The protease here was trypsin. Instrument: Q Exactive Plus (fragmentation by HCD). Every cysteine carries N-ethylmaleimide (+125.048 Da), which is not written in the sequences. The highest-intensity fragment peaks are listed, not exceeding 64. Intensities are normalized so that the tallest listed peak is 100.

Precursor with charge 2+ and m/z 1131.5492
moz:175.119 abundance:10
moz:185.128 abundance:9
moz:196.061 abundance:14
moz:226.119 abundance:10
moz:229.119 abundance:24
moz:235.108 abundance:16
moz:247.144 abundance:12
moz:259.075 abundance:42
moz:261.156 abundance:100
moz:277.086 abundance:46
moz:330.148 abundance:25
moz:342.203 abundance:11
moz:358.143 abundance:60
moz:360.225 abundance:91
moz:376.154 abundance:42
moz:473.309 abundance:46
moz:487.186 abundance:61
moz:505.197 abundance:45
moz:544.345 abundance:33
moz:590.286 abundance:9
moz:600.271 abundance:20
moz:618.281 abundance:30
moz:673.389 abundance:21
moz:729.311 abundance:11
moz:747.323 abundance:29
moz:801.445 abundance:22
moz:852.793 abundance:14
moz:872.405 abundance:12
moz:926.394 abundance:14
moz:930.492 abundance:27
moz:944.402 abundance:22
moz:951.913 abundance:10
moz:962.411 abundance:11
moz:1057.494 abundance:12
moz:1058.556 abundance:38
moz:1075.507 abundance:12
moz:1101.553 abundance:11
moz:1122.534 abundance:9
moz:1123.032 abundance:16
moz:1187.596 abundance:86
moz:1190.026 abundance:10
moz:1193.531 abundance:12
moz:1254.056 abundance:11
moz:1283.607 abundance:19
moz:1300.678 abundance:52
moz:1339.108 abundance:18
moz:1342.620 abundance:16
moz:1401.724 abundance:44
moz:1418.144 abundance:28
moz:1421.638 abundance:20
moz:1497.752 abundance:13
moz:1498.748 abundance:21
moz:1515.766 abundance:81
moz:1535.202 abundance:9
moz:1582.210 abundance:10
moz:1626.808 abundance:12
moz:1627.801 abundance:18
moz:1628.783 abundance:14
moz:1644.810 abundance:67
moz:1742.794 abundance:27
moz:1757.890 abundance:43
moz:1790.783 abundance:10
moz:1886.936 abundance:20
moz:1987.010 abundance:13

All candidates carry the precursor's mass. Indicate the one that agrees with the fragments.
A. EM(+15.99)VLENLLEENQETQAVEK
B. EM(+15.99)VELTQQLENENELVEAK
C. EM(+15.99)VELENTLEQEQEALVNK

C fits best.

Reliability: firm
Explained peaks: 185.128 -> AL internal; 229.119 -> VE internal; 259.075 -> b2-H2O; 261.156 -> y2; 277.086 -> b2; 342.203 -> VEL internal; 358.143 -> b3-H2O; 360.225 -> y3; 376.154 -> b3; 473.309 -> y4; 487.186 -> b4-H2O; 505.197 -> b4; 544.345 -> y5; 590.286 -> a5; 600.271 -> b5-H2O; 618.281 -> b5; 673.389 -> y6; 729.311 -> b6-H2O; 747.323 -> b6; 801.445 -> y7; 930.492 -> y8; 944.402 -> b8-H2O; 962.411 -> b8; 1057.494 -> b9-H2O; 1058.556 -> y9; 1075.507 -> b9; 1122.534 -> p-H2O++; 1123.032 -> p-NH3++; 1187.596 -> y10; 1300.678 -> y11; 1401.724 -> y12; 1497.752 -> y13-H2O; 1498.748 -> y13-NH3; 1515.766 -> y13; 1626.808 -> y14-H2O; 1627.801 -> y14-H2O M+1; 1644.810 -> y14; 1757.890 -> y15; 1886.936 -> y16